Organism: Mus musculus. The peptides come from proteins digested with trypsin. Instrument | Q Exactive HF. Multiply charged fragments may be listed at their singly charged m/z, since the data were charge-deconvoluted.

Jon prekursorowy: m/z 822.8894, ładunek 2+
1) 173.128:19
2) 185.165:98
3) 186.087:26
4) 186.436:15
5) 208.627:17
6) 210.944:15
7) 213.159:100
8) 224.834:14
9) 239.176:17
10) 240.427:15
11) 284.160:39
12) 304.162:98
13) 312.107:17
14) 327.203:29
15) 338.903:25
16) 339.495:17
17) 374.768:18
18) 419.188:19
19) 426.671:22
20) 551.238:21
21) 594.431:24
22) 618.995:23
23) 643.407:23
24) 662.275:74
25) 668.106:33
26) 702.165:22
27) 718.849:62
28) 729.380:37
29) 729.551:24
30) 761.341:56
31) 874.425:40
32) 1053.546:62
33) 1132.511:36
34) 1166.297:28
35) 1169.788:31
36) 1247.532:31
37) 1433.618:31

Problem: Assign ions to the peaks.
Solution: 304.16 y(2) +ER | 419.19 y(3) +D | 662.28 y(5) +NE | 761.34 y(6) +V | 874.43 y(7) +L | 1132.51 y(9) +EE | 1247.53 y(10) +D | 213.16 b(2) +VL | 327.20 b(3) +N | 185.17 a(2) | 186.09 int(NA)

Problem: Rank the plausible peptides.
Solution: VLNADEELVNEDER (firm)

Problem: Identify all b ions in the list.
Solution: b2 and b3.

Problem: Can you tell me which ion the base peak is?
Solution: The peak at m/z 213.159 belongs to b(2), i.e. the first 2 residues (VL), charge 1+.